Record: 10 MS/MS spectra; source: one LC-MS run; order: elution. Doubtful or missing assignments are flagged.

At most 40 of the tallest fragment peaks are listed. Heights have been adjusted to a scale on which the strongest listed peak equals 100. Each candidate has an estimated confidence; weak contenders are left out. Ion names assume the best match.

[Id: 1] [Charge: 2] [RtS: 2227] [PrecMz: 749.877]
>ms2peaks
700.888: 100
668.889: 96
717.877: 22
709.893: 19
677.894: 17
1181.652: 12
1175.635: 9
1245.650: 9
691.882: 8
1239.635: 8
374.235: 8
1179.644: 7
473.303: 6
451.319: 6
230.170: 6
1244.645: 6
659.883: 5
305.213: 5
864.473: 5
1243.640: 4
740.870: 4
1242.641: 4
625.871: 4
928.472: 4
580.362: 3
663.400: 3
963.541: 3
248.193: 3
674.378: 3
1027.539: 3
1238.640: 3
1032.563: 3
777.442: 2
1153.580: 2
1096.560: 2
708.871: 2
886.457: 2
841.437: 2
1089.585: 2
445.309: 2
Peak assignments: tag ion 305.213, y1+ 451.319, b2-H3PO4+ 473.303, y2+ 580.362, y3-CH4SO+ 663.400, b4-H3PO4+ 674.378, precursor-H3PO4++ 700.888, precursor-CH4SO++ 717.877, precursor-H2O++ 740.870, y4-CH4SO+ 777.442, y4+ 841.437, y5-CH4SO+ 864.473, y5+ 928.472, y6-CH4SO+ 963.541, y6+ 1027.539
Ranked matches: {"(tmtpro)-S(ph)VSNM(ox)EK(tmtpro)": "almost certain"}
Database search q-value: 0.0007
Protein: Membrane-associated guanylate kinase, WW and PDZ domain-containing protein 2 (MAGI2, Q86UL8)

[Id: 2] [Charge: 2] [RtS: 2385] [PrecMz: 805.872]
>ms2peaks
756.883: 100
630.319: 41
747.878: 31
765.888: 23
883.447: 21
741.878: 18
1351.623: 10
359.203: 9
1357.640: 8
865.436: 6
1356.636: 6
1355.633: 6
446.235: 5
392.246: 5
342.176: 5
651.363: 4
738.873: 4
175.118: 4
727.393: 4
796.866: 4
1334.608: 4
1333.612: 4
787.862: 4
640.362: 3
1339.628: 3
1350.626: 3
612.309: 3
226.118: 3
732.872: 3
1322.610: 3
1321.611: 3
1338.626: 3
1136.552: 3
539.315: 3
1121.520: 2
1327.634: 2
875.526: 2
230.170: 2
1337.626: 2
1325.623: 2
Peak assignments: y1+ 175.118, y3-NH3+ 342.176, y3+ 359.203, b1+ 392.246, y4+ 446.235, b2+ 539.315, y6-H2O+ 612.309, y6+ 630.319, b3+ 640.362, b4+ 727.393, precursor-H3PO4++ 756.883, precursor-H2O++ 796.866, b6-H3PO4+ 883.447, y11-H3PO4+ 1121.520
Ranked matches: {"(tmtpro)-SFTSSS(ph)PSSPSR": "highly likely", "(tmtpro)-SFTSS(ph)SPSSPSR": "less likely"}
Positional isomers that this scan does not fully resolve.
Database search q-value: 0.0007
Protein: Sorbin and SH3 domain-containing protein 2 (SORBS2, O94875)

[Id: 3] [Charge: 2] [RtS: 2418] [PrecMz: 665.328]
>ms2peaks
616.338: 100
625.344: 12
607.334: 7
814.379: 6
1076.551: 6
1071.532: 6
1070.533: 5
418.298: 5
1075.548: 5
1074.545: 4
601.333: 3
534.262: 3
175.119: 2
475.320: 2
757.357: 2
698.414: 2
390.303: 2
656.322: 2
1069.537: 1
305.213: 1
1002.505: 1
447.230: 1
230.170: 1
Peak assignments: y1+ 175.119, tag ion 305.213, a1+ 390.303, b1+ 418.298, y5+ 447.230, b2+ 475.320, y6+ 534.262, precursor-H3PO4++ 616.338, precursor-H2O++ 656.322, b5-H3PO4+ 698.414, y9-H3PO4+ 757.357, y10-H3PO4+ 814.379
Ranked matches: {"(tmtpro)-LGPGS(ph)SGGSAR": "highly likely"}
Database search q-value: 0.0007
Protein: Transmembrane protein 11, mitochondrial (TMEM11, P17152)

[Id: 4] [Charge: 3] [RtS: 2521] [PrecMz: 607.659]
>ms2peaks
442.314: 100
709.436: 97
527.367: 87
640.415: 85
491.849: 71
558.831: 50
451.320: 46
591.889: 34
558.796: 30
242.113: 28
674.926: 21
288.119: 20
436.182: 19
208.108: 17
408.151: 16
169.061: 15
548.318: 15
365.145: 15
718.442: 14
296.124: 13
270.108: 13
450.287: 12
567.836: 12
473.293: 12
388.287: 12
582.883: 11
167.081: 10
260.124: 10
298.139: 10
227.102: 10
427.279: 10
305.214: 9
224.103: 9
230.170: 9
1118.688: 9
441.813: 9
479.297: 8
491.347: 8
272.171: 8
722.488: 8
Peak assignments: b2-H2O+ 169.061, PE internal 227.102, a3+ 260.124, b3-H2O+ 270.108, b3+ 288.119, PEA internal 298.139, tag ion 305.214, y2++ 442.314, y1+ 451.320, y3++ 491.849, y4++ 527.367, y5-H2O++ 582.883, y5++ 591.889, y6++ 640.415, y7-H3PO4++ 674.926, y8-H3PO4++ 718.442
Ranked matches: {"(ac)-SGTSS(ph)PEAVK(tmtpro)K(tmtpro)": "almost certain"}
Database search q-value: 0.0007
Protein: Protein MON2 homolog (MON2, Q7Z3U7)

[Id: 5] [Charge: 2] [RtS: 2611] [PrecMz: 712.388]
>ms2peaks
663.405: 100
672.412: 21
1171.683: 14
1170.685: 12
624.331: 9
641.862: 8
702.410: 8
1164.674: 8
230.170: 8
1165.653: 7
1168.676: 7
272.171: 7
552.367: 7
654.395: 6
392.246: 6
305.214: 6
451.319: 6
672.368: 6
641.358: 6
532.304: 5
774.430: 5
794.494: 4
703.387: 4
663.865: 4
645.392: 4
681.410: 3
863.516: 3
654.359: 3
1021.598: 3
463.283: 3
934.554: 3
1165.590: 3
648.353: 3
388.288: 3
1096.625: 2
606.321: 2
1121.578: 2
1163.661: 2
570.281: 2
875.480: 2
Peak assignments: tag ion 305.214, b1+ 392.246, y1+ 451.319, b2+ 463.283, b3-H3PO4+ 532.304, y2+ 552.367, b4-H3PO4+ 645.392, precursor-H3PO4++ 663.405, y3+ 681.410, precursor-H2O++ 703.387, b5-H3PO4+ 774.430, y4+ 794.494, y5-H3PO4+ 863.516, b6-H3PO4+ 875.480, y6-H3PO4+ 934.554
Ranked matches: {"(tmtpro)-SAS(ph)LETK(tmtpro)": "almost certain"}
Protein: Tight junction protein 1 (TJP1, Q07157)

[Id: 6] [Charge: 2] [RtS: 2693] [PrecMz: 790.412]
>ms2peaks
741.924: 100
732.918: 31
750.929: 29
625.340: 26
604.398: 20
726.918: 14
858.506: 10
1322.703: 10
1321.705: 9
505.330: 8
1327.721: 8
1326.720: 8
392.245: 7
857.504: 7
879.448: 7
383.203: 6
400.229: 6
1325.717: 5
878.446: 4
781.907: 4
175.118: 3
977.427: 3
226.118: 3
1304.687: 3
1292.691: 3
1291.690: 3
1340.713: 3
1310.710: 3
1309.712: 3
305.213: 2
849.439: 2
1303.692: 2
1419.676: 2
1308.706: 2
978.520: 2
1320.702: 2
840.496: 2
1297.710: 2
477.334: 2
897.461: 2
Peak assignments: y1+ 175.118, tag ion 305.213, y3-NH3+ 383.203, b1+ 392.245, y3+ 400.229, a2+ 477.334, b2+ 505.330, b3+ 604.398, y5+ 625.340, b6-H3PO4+ 857.504, y8-H3PO4+ 878.446
Ranked matches: {"(tmtpro)-SIVPSS(ph)PQPQR": "highly likely", "(tmtpro)-SIVPS(ph)SPQPQR": "less likely"}
Positional isomers that this scan does not fully resolve.
Protein: Stromal interaction molecule 2 (STIM2, Q9P246)

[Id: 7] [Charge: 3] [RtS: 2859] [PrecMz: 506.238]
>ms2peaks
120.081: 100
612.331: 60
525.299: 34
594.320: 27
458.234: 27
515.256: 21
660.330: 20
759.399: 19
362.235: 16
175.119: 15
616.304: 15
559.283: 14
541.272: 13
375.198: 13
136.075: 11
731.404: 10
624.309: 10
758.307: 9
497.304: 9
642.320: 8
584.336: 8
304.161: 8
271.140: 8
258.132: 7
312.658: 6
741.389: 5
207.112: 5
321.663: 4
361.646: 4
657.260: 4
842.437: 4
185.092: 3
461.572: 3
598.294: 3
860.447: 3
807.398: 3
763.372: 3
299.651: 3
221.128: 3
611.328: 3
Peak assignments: imm. F 120.081, imm. Y 136.075, y1+ 175.119, y2+ 304.161, b1+ 362.235, y3+ 375.198, y4-H3PO4+ 458.234, a2+ 497.304, b2+ 525.299, y5-H3PO4+ 559.283, a3+ 584.336, b3-H2O+ 594.320, b3+ 612.331, y5+ 657.260, y6-H3PO4+ 660.330, a4+ 731.404, b4-H2O+ 741.389, y6+ 758.307, b4+ 759.399, y7-H3PO4+ 807.398, b5-H2O+ 842.437, b5+ 860.447
Ranked matches: {"(tmtpro)-GYSFTTT(ph)AER": "highly likely"}
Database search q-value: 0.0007

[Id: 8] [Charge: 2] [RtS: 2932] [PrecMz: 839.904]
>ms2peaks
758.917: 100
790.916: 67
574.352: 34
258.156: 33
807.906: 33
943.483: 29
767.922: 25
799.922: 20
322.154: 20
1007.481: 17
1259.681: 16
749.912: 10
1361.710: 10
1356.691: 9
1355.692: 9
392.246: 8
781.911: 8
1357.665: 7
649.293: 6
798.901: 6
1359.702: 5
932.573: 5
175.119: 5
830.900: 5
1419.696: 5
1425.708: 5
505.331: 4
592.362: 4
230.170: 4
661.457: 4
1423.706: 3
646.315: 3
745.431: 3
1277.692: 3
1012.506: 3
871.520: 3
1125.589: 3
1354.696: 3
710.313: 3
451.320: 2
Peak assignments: y1+ 175.119, y2-CH4SO+ 258.156, y2+ 322.154, b1+ 392.246, b2+ 505.331, b3-H3PO4+ 574.352, y6-CH4SO+ 646.315, y6+ 710.313, precursor-H3PO4++ 790.916, precursor-CH4SO++ 807.906, precursor-H2O++ 830.900, b6-H3PO4+ 871.520, y9-CH4SO+ 943.483, y9+ 1007.481, b10-H3PO4+ 1259.681, b10+ 1357.665
Ranked matches: {"(tmtpro)-SLS(ph)PSLSSVDM(ox)R": "highly likely"}
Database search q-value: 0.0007
Protein: Fibrinogen silencer-binding protein (FSBP, O95073)

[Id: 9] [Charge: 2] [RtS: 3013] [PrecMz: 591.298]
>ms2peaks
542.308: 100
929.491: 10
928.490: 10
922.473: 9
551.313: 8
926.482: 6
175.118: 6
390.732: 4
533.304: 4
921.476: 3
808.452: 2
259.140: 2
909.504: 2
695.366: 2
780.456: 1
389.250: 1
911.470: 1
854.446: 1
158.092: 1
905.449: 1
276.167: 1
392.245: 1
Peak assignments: y1-NH3+ 158.092, y1+ 175.118, y2-NH3+ 259.140, y2+ 276.167, y3+ 389.250, b1+ 392.245, precursor-H3PO4++ 542.308, b4-H3PO4+ 695.366, b5-H3PO4+ 808.452, b6-H3PO4+ 909.504
Ranked matches: {"(tmtpro)-SS(ph)FSITR": "about even", "(tmtpro)-SSFS(ph)ITR": "about even"}
Positional isomers that this scan does not fully resolve.
Protein: Thyroid hormone receptor-associated protein 3 (THRAP3, Q9Y2W1)

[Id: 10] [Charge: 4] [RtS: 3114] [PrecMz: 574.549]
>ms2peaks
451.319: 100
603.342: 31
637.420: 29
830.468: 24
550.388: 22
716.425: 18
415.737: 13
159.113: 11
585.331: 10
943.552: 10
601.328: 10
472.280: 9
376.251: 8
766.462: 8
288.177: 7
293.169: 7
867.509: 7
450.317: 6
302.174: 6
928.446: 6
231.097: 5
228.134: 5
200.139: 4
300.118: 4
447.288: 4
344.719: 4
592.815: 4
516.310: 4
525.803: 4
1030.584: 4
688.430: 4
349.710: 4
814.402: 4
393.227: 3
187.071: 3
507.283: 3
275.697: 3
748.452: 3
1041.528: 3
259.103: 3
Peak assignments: GE internal 187.071, LN-CO internal 200.139, LN internal 228.134, ET internal 231.097, SNG internal 259.103, y2++ 275.697, b1+ 376.251, b2+ 447.288, y1+ 451.319, b3-H3PO4+ 516.310, y2+ 550.388, b4-H3PO4+ 603.342, y3+ 637.420, b5-H3PO4+ 716.425, y4-H2O+ 748.452, y4+ 766.462, b5+ 814.402, b6-H3PO4+ 830.468, y5+ 867.509, b6+ 928.446, b7-H3PO4+ 943.552, b8-H3PO4+ 1030.584, b7+ 1041.528
Ranked matches: {"(tmtpro)-AAS(ph)SLNLSNGETESVK(tmtpro)": "more likely than not", "(tmtpro)-AASS(ph)LNLSNGETESVK(tmtpro)": "less likely"}
Positional isomers that this scan does not fully resolve.
Protein: Mitogen-activated protein kinase kinase kinase kinase 4 (MAP4K4, O95819)

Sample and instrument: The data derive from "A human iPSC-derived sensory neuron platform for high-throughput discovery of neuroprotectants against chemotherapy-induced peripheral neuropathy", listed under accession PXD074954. The sample was sourced from Homo sapiens. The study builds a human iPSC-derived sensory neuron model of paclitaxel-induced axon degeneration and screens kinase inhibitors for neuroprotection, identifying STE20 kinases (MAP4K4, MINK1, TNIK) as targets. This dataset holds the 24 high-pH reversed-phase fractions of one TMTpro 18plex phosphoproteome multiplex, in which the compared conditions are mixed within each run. enzyme=trypsin. Instrument used: Orbitrap Ascend. Fragmentation used: HCD.